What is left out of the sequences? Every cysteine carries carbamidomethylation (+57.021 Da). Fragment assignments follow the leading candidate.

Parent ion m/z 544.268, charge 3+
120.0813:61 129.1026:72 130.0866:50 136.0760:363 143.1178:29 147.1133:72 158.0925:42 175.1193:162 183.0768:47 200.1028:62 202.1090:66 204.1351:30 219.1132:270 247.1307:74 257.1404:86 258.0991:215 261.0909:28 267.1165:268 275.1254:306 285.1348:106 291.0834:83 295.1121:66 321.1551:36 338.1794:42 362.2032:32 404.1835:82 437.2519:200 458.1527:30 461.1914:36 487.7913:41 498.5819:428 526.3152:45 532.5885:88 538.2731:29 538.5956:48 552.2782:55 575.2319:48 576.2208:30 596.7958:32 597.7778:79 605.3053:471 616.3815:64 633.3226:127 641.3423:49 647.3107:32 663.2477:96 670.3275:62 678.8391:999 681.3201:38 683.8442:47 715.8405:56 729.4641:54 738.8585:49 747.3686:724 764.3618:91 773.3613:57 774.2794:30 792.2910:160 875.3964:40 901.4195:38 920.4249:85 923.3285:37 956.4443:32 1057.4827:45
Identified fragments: 175.1193 (y1 +R), 338.1794 (y2 +Y), 437.2519 (y3 +V), 552.2782 (y4 +D), 681.3201 (y5 +E), 956.4443 (y7 +QF), 605.3053 (y9^2 +PR), 678.8391 (y10^2 +F), 747.3686 (y11^2 +H), 498.5819 (y11^3), 275.1254 (b2 +HH), 597.7778 (b9^2), 647.3107 (b10^2 +V), 158.0925 (y1-NH3), 321.1551 (y2-NH3), 596.7958 (y9-NH3^2), 670.3275 (y10-NH3^2), 738.8585 (y11-NH3^2), 404.1835 (b3-H2O), 247.1307 (a2), 538.5956 (parent-NH3^3), 257.1404 (internal-HF-CO), 285.1348 (internal-HF), 773.3613 (internal-PRQFED), 120.0813 (F immonium), 136.0760 (Y immonium)
Interpretation: HHFPRQFEDVYR
Estimated confidence: very strong
Chemical formula: C75H103N23O19
Cleavages seen: 9 of 11
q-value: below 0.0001
Protein match: Arylacetamide deacetylase (Aadac, Q99PG0)
Organism: Mus musculus

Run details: This sample is of Mus musculus origin. Sample details: material: primary hepatocytes; genotype: liver-specific Cluh knockout. Proteins were digested with trypsin. Instrument and fragmentation method: Q Exactive, HCD.